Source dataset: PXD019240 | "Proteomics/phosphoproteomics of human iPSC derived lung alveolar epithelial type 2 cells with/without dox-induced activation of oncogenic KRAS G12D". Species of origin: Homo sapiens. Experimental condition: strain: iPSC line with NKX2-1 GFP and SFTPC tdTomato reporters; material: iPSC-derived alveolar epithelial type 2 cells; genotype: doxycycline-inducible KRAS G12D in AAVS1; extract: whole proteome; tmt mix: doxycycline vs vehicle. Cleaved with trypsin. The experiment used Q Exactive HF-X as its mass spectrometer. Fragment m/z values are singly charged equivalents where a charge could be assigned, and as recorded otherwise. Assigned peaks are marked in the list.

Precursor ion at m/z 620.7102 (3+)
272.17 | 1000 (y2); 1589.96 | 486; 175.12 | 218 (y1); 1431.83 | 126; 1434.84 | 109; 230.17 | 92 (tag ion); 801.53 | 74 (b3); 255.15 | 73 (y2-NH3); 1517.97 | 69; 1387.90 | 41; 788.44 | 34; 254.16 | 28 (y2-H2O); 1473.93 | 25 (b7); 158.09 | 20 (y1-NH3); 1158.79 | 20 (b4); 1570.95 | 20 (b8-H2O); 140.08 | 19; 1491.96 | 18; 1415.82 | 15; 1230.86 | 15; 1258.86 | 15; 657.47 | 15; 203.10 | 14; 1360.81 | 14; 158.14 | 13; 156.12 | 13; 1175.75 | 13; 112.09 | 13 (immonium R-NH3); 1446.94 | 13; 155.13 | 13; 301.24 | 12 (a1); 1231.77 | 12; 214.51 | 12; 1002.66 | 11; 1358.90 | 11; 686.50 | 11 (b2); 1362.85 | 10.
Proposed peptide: [+229.1629]-VK[+229.1629]DK[+229.1629]VESDPR
Conf.: 0.99
Mods: a TMT 6/10/11-plex tag on the N-terminus, a TMT 6/10/11-plex tag on K2 and a TMT 6/10/11-plex tag on K4
Elemental formula: C73[13C]12H145N18[15N]3O24
Theoretical neutral mass: 1859.1085 Da
Precursor mass error: +0.1 ppm
Bond coverage: 6 of 9
From protein: Transcription elongation regulator 1 (TCERG1, O14776)
Stretches of unproven order: V1-K2, V5-S7